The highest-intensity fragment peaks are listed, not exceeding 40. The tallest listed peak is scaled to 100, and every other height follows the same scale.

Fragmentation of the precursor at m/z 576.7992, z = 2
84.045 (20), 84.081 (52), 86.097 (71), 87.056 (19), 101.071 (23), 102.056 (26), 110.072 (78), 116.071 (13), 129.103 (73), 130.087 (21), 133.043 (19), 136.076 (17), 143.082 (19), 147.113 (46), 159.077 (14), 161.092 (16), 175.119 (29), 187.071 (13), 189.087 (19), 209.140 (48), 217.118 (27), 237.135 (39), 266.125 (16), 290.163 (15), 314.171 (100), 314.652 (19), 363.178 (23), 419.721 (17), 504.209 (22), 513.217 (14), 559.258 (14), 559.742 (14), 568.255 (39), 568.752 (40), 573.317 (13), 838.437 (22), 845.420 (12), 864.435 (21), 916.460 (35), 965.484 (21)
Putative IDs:
* HVAPLTEEEK, high
Mods: none
Elemental formula: C50H81N13O18
Theoretical neutral mass: 1151.5823 Da
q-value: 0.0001
Protein: Uncharacterized protein (GL50803_0013133, A8BKI2)
Protein positions: 438-447
Marked peaks:
84.045 20 immonium E-H2O
84.081 52 immonium K-NH3
86.097 71 immonium L/I
87.056 19 n/a
101.071 23 n/a
102.056 26 immonium E
110.072 78 immonium H
116.071 13 n/a
129.103 73 y1-H2O
130.087 21 y1-NH3
133.043 19 n/a
136.076 17 n/a
143.082 19 n/a
147.113 46 y1
159.077 14 n/a
161.092 16 n/a
175.119 29 n/a
187.071 13 n/a
189.087 19 n/a
209.140 48 a2
217.118 27 n/a
237.135 39 b2
266.125 16 n/a
290.163 15 b3-H2O
314.171 100 n/a
314.652 19 n/a
363.178 23 n/a
419.721 17 n/a
504.209 22 n/a
513.217 14 n/a
559.258 14 n/a
559.742 14 n/a
568.255 39 n/a
568.752 40 n/a
573.317 13 n/a
838.437 22 n/a
845.420 12 y7
864.435 21 n/a
916.460 35 y8
965.484 21 n/a

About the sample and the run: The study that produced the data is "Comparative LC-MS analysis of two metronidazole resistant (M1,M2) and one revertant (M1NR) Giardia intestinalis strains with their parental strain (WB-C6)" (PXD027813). Sample: Giardia lamblia ATCC 50803. Experimental condition: material: trophozoite cells; medium: TYI-S-33; strain: WB-C6; genotype: parental, metronidazole sensitive. Protein cleavage by trypsin. Acquisition details: instrument Q Exactive Plus, fragmentation HCD.